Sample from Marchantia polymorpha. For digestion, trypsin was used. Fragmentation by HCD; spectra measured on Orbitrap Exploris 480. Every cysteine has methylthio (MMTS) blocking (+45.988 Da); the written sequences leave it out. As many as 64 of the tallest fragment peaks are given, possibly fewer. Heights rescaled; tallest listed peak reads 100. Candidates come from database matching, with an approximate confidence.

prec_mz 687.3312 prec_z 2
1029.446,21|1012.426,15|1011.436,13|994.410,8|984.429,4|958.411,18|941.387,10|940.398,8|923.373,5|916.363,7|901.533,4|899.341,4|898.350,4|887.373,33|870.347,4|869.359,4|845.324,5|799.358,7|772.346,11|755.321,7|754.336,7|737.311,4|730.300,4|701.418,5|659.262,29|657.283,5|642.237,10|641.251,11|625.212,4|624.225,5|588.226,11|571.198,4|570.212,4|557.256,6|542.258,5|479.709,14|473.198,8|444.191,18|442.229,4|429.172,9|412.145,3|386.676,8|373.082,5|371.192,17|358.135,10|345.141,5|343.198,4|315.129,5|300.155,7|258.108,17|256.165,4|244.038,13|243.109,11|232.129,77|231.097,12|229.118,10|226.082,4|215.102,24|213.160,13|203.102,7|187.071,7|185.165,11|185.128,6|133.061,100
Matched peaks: 133.061 (y1 +N); 232.129 (y2 +V); 231.097 (b2 +TE); 345.141 (b3 +N); 473.198 (b4 +Q); 588.226 (b5 +D); 659.262 (b6 +A); 772.346 (b7 +I); 887.373 (b8 +D); 958.411 (b9 +A); 1029.446 (b10 +A); 215.102 (y2-NH3); 570.212 (b5-H2O); 571.198 (b5-NH3); 641.251 (b6-H2O); 642.237 (b6-NH3); 754.336 (b7-H2O); 755.321 (b7-NH3); 869.359 (b8-H2O); 870.347 (b8-NH3); 940.398 (b9-H2O); 941.387 (b9-NH3); 1011.436 (b10-H2O); 1012.426 (b10-NH3); 203.102 (a2); 185.128 (internal AI); 185.165 (internal IV-CO); 187.071 (internal DA); 213.160 (internal IV); 229.118 (internal ID); 243.109 (internal NQ); 256.165 (internal AAI); 258.108 (internal DAA); 300.155 (internal DAI); 315.129 (internal QDA); 358.135 (internal NQD); 371.192 (internal AIDA); 429.172 (internal NQDA)
Proposed peptide: TENQDAIDAAIVN, 99%
Mods: none; Formula: C56H92N16O24; Precursor error: +0.6 ppm; Intensity explained: 79%; Bond coverage: 11 of 12; Specificity: one end was not made by the enzyme